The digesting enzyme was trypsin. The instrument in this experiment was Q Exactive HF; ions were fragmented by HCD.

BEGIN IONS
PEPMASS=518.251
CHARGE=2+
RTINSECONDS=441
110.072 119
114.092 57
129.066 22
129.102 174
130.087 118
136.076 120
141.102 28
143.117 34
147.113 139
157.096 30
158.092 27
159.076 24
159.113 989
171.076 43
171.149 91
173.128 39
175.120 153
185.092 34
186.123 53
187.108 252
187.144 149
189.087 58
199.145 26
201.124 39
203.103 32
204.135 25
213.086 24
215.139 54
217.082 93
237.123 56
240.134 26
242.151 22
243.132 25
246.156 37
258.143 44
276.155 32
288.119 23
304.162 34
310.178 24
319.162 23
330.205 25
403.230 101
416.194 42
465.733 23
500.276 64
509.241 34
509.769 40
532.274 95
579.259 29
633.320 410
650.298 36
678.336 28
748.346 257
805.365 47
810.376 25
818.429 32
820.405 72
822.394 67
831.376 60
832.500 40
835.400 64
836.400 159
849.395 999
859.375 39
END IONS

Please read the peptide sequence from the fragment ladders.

For the precursor at m/z 518.251 in charge state 2+, the neutral mass is 1034.487 Da.

y ladder from the C-terminus, baseline water + proton = 19.018:
y1 175.120: +156.102 = R
y2 304.162: +129.042 = E
y3 403.230: +99.068 = V
y4 532.274: +129.044 = E
y5 633.320: +101.046 = T
y6 748.346: +115.026 = D
y7 849.395: +101.049 = T
Remaining mass between the last y ion and MH+: 186.10 = possibly S + V (order not shown)

Together the steps give [gap 186.10]TDTEVER, with each open stretch written as its mass.

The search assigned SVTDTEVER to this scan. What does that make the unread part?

The gap of 186.10 is SV, calculated 186.100.
Its calculated mass is 1034.488 Da, and the precursor gives 1034.487.

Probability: 99%
Annotated peaks:
m/z 158.092: y1-NH3+
m/z 159.113: a2+
m/z 173.128: internal-VT-CO
m/z 175.120: y1+
m/z 187.108: b2+
m/z 189.087: internal-TD-CO
m/z 201.124: internal-VT
m/z 217.082: internal-TD
m/z 304.162: y2+
m/z 403.230: y3+
m/z 416.194: y7-H2O++
m/z 465.733: y8-H2O++
m/z 509.241: precursor-H2O++
m/z 532.274: y4+
m/z 633.320: y5+
m/z 748.346: y6+
m/z 849.395: y7+